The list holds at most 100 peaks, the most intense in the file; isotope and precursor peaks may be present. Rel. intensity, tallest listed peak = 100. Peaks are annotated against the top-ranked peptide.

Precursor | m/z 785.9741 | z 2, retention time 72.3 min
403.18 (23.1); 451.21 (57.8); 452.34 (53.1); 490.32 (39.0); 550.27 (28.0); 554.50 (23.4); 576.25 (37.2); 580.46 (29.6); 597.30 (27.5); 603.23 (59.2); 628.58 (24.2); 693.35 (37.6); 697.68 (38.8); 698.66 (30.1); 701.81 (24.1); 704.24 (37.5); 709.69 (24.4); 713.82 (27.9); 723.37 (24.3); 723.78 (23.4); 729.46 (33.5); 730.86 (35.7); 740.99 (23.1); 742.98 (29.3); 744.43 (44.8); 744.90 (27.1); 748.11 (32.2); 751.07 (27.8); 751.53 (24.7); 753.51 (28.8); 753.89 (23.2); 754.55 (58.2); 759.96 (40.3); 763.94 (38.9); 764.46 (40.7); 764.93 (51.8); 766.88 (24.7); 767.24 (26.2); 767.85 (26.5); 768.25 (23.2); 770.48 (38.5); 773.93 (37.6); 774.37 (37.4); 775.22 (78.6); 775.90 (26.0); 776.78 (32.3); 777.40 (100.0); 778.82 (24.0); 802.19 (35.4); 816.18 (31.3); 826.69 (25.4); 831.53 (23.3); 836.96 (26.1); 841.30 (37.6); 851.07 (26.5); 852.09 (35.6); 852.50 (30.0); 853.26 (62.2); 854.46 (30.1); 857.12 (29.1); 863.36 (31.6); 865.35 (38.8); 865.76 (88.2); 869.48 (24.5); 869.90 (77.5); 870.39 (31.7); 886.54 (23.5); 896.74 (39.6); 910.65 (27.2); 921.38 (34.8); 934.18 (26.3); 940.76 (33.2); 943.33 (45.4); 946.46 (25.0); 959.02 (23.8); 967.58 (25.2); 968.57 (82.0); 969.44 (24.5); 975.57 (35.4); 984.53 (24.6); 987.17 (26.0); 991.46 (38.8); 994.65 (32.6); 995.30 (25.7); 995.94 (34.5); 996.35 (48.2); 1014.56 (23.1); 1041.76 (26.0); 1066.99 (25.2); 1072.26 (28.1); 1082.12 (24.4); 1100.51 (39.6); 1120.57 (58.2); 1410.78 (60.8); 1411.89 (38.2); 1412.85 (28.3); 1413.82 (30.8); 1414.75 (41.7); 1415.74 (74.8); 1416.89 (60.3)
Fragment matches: 451.21 [y1] | 490.32 [b2] | 580.46 [y2] | 603.23 [b3] | 693.35 [y3] | 776.78 [parent-H2O(2+)] | 968.57 [y5] | 969.44 [y5+i] | 991.46 [b6] | 1120.57 [b7]
Top candidate: [+304.2071]-NAIFQLEK[+304.2071] (0.90)
Calculated monoisotopic mass: 1569.9376 Da; Mass error: -2.5 ppm; Explained intensity: 13%; Cleavages seen: 5 of 7; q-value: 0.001; Organism: Homo sapiens; Order not fixed by the main ion series: N1-A2, F4-Q5

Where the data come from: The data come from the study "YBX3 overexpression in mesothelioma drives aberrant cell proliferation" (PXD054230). The analysed material came from Homo sapiens. Conditions of this sample: material: cultured cells; mixed conditions: mesothelioma patient-derived cell lines 7T, 8T, 13T and healthy primary control cells. Proteolysis was carried out with trypsin. Mass spectrometer: Orbitrap Fusion Lumos. Fragmentation method: CID. Low-resolution MS/MS; allow 0.5 m/z on fragment masses.